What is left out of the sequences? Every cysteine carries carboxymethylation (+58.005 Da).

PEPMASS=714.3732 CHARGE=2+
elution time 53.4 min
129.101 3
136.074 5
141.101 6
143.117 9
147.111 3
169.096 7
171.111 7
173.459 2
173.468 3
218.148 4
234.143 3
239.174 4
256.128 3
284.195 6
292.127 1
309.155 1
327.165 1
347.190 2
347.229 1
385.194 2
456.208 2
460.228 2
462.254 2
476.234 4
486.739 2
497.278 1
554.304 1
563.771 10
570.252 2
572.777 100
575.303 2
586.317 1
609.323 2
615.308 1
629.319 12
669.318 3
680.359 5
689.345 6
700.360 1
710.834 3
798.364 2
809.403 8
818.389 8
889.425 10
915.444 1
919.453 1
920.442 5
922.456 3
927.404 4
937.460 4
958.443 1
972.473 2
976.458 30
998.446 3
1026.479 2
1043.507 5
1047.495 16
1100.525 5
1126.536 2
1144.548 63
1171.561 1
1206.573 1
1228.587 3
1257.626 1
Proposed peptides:
  GLLPASAENVEEAK	confident
Mods: none
Chemical formula: C61H102N16O23
Precursor mass error: +1.0 ppm
Intensity explained: 77%
Order not fixed by the main ion series: G1-L2
Peak labels:
- 572.777: y11(2+)
- 1144.548: y11
- 976.458: y9
- 1047.495: y10
- 629.319: y12(2+)
- 889.425: y8
- 563.771: y11-H2O(2+)
- 143.117: a2
- 818.389: y7
- 169.096: int PA
- 171.111: b2
- 284.195: b3
- 689.345: y6
- 141.101: int PA-CO
- 218.148: y2
- 476.234: y4
- 256.128: int PAS
- 129.101: y1-H2O
- 147.111: y1
- 347.190: y3
- 456.208: int PASAE
- 575.303: y5
- 1126.536: y11-H2O
- 570.252: int PASAEN
- 327.165: int PASA
- 958.443: y9-H2O
- 1257.626: y12
Likely interfering peptide: KQTIDNSQGAYQEAFDISK (3+), giving y2 234.143, y3 347.229, y4 462.254, b5 586.317, y5 609.323, y6 680.359, b6 700.360, y7 809.403, y8 937.460, b9 972.473, b10 1043.507, y9 1100.525, y10 1171.561, b11 1206.573, y11 1228.587

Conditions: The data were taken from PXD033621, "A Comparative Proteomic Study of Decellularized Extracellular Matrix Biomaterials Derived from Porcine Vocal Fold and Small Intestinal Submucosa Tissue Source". Sample organism: Sus scrofa. The sample: material: small intestinal submucosa; treatment: decellularized (commercial). Proteins were digested with trypsin. The measurements were made on Orbitrap Fusion.